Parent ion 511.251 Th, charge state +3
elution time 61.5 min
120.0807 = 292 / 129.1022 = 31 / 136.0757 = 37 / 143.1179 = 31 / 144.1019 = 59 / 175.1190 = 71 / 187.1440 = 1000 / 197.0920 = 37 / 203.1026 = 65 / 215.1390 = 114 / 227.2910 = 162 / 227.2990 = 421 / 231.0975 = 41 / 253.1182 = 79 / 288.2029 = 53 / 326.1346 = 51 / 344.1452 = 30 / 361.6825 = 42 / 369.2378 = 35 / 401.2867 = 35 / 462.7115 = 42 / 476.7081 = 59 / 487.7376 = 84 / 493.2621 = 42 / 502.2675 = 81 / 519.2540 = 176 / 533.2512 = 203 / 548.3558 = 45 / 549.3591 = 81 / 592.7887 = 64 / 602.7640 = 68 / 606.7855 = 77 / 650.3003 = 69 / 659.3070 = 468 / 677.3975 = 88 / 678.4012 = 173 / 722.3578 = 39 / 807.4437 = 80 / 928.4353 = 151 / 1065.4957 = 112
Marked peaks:
  187.1440 a2
  659.3070 y11 2+
  120.0807 imm. F
  215.1390 b2
  487.7376 y8 2+
  253.1182 y2
  650.3003 y11-H2O 2+
  602.7640 y10 2+
  344.1452 int LDD
Candidate peptides:
  TILDDLRAEDHFS - moderate, 75%

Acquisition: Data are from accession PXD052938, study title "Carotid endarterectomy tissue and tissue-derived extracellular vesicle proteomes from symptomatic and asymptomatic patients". Origin (species): Homo sapiens. Digestion: trypsin. The peptide ions were fragmented by HCD; the mass spectrometer was Orbitrap Exploris 480.